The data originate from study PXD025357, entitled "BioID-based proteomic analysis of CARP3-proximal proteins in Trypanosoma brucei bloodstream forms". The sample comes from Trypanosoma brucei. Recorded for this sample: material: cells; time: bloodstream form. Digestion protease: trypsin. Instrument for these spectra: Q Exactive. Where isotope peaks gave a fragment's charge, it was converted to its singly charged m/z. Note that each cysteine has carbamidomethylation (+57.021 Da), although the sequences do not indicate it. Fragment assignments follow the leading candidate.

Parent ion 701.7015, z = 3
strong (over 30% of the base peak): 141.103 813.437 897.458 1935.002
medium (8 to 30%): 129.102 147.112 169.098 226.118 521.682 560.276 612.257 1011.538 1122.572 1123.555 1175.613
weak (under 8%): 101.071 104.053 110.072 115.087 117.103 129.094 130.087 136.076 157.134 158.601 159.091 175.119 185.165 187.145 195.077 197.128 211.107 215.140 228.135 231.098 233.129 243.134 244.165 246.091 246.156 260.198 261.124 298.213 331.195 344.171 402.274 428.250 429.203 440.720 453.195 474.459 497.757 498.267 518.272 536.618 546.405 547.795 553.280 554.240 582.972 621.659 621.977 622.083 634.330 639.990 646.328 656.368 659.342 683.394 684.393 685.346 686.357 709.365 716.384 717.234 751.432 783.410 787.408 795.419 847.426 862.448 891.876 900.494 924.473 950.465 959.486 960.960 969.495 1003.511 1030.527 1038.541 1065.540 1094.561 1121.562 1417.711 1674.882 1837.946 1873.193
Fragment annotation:
* 101.071 = Imm-Q
* 129.102 = y1-H2O
* 130.087 = y1-NH3
* 136.076 = Imm-Y
* 141.103 = a2
* 147.112 = y1
* 169.098 = b2
* 187.145 = internal TL-CO
* 197.128 = internal TL-H2O
* 215.140 = internal TL
* 226.118 = internal PQ
* 231.098 = internal ET
* 233.129 = internal PY-CO
* 260.198 = y2
* 261.124 = internal PY
* 453.195 = internal PPEE
* 518.272 = internal PYTR
* 554.240 = internal PPEET
* 685.346 = b13-H2O^2
* 686.357 = b6
* 709.365 = y13^2
* 716.384 = y6
* 783.410 = b7
* 787.408 = y14^2
* 795.419 = y7-H2O
* 813.437 = y7
* 862.448 = b8-H2O
* 924.473 = y8-NH3
* 959.486 = y17-NH3^2
* 1003.511 = y18^2
* 1038.541 = y9
* 1065.540 = b10
* 1417.711 = y13
* 1674.882 = y15
* 1837.946 = y16
* 1935.002 = y17
Leading candidate: PAPYTRPPANPQPPEETLK
Match confidence: 0.99
Elemental formula: C95H147N25O29 | Intensity explained: 59% | Bond coverage: 12 of 18 | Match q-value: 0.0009 | Species: Trypanosoma brucei